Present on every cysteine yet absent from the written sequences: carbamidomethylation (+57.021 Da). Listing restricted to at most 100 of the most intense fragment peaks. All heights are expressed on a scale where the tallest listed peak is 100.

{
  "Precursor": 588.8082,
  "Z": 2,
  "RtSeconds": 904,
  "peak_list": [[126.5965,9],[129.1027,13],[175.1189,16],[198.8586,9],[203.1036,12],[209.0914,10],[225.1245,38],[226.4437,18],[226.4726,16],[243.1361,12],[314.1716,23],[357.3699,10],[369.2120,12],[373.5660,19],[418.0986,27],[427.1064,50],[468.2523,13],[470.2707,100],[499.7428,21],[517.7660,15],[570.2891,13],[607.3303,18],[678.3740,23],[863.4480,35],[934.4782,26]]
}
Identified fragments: 175.1189 [y1 +R], 470.2707 [y4 +PPT], 607.3303 [y5 +H], 678.3740 [y6 +A], 863.4480 [y8 +GQ], 934.4782 [y9 +A], 243.1361 [b2 +(ac)-TV], 314.1716 [b3 +A], 570.2891 [b6 +GQA], 225.1245 [b2-H2O]
Ranked matches: {"(ac)-TVAGQAHPPTR": "very strong"}
Mods: acetylation on the N-terminus
Formula: C50H81N17O16
Theoretical neutral mass: 1175.6047 Da
Precursor mass error: -2.4 ppm
Cleavages seen: 6 of 10
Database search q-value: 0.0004
Measured neutral mass: 1175.602 Da
Residues the ladder does not order: T1-V2, G4-Q5, P8-T10

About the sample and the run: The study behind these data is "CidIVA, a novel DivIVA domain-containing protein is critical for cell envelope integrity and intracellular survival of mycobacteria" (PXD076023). Sample details: organism: Mycobacterium smegmatis; material: cell lysate immunoprecipitate; treatment: anti-FLAG pull-down; time: 12 h growth. Digestion of the proteins employed trypsin. MS/MS on orbitrap, fragmentation by HCD.